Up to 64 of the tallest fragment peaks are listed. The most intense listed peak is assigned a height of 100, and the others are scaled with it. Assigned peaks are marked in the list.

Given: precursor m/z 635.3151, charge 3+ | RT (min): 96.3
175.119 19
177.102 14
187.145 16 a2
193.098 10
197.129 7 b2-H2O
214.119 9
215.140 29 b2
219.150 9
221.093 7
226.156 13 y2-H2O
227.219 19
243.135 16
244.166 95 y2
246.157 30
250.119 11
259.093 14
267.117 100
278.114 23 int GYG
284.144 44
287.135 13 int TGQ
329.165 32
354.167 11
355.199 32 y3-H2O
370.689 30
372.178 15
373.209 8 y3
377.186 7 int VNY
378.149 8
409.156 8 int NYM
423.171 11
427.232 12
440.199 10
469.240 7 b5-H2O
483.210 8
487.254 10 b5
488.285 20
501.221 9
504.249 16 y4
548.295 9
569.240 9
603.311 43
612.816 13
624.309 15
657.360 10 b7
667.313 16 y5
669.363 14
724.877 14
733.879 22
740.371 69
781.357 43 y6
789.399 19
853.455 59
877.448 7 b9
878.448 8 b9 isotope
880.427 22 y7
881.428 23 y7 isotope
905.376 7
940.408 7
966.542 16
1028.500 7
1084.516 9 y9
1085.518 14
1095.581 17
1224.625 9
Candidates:
- ITGQSLGYGFVNYMEPK: very high
Mods: none
Chemical formula: C87H130N20O26S
Intensity explained: 34%
Bonds covered: 11 of 16
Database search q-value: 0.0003
Stretches of unproven order: I1-T2, G3-S5, L6-G7, P16-K17

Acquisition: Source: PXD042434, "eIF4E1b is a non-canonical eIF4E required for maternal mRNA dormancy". The sample is from Danio rerio. Protease: trypsin. Fragmented using HCD.